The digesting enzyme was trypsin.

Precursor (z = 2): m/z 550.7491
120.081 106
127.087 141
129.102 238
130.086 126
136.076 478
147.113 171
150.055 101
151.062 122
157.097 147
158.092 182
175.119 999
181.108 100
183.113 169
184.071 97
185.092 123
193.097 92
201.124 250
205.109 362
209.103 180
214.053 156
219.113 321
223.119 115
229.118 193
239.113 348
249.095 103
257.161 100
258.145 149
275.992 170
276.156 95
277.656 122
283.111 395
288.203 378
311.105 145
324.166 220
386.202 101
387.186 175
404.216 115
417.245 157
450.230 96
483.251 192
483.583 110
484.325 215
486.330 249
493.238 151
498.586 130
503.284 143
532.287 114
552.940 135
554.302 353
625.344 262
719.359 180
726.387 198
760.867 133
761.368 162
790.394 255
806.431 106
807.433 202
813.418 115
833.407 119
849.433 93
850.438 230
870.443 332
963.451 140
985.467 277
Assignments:
147.113 → y1 +K
276.156 → y2 +E
404.216 → y3 +Q
503.284 → y4 +V
719.359 → y6 +SE
790.394 → y7 +A
311.105 → b2 +M(+15.99)Y
129.102 → y1-H2O
130.086 → y1-NH3
258.145 → y2-H2O
386.202 → y3-H2O
387.186 → y3-NH3
283.111 → a2
136.076 → imm. Y
First choice: M(+15.99)YASEVQEK
Confidence: secure
Elemental formula: C46H73N11O18S
Theoretical neutral mass: 1099.4856 Da
Share of listed intensity explained: 22%
Bond coverage: 6 of 8
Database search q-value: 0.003
Protein's organism: Salpingoeca rosetta
Neutral mass: 1099.484 Da
Residues whose order the peaks leave open: M1-Y2, S4-E5